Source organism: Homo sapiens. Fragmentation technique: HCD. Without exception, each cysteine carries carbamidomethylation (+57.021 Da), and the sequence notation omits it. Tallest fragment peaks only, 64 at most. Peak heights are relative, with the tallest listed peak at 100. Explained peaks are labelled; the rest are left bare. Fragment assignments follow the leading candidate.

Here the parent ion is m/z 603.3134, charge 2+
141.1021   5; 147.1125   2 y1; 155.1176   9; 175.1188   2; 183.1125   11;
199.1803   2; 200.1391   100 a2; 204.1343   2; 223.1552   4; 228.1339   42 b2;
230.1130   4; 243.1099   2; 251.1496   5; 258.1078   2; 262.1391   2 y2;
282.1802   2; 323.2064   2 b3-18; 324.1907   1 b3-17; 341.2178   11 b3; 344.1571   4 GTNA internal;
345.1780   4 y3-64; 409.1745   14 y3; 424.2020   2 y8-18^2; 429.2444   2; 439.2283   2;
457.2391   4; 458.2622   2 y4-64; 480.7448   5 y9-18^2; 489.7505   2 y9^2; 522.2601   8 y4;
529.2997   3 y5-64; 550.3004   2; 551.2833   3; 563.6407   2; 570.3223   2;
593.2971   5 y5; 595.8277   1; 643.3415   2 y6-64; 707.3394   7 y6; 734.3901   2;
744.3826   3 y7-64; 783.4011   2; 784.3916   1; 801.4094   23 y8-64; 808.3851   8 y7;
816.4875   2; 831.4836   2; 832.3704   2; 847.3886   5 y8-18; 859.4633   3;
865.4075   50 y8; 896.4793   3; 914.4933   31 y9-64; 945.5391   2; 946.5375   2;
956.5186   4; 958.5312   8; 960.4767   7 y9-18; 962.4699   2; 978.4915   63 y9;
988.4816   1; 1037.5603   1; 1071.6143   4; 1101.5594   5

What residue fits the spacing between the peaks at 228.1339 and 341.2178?
With a residue mass of 113.0841, leucine or isoleucine (L/I) matches the gap of 113.0839.

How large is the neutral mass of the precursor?
M = (m/z − 1.00728) × 2 = 1204.612 Da.

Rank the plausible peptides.
NILGTNAIM(ox)DK [near certain]

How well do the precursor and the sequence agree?
A theoretical m/z of 603.3134 puts the error at +0.1 ppm.

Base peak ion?
m/z 200.1391 represents a2, namely the first 2 residues (NI), charge 1+, minus CO.

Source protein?
Heterogeneous nuclear ribonucleoprotein U-like protein 1 (HNRNPUL1, Q9BUJ2), residues 451 to 461.

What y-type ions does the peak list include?
y1, y2, y3, y4, y5, y6, y7, y8 and y9.